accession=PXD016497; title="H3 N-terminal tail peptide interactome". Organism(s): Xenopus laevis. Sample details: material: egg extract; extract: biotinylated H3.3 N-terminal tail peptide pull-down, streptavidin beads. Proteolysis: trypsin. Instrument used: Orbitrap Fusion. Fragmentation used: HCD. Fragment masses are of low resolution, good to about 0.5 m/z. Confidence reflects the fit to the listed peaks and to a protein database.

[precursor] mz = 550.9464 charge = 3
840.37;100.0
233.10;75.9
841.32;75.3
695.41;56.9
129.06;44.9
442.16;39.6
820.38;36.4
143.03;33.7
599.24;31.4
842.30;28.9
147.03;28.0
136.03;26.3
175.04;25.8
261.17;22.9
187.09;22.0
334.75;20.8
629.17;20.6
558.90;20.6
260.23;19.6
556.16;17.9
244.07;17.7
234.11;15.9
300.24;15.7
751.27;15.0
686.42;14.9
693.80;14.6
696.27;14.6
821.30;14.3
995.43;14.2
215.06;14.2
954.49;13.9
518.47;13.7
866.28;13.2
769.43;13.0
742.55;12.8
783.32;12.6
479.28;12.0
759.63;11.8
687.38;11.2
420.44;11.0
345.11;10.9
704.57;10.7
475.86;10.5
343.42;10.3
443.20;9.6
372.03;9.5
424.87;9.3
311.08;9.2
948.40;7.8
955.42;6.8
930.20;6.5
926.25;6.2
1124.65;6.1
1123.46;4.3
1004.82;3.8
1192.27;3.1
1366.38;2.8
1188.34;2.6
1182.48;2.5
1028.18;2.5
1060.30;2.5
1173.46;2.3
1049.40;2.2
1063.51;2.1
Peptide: DGAANVKEYFNPAVR (confidence 98%)
Mods: none
Formula: C73H111N21O23
Calculated monoisotopic mass: 1649.8162 Da
Bonds covered: 10 of 14
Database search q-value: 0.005
Source protein: Ribonuclease H2 subunit C (rnaseh2c.L, A0A1L8GJX5)
Location: 35-49
Fragment annotation:
m/z 136.03: immonium Y
m/z 175.04: y1
m/z 215.06: b5++
m/z 244.07: b3
m/z 345.11: y3
m/z 442.16: y4
m/z 443.20: y4 M+1
m/z 556.16: y5
m/z 695.41: y12-H2O++
m/z 704.57: y12++
m/z 866.28: y7
m/z 930.20: b9-H2O
m/z 948.40: b9
m/z 995.43: y8
m/z 1123.46: y9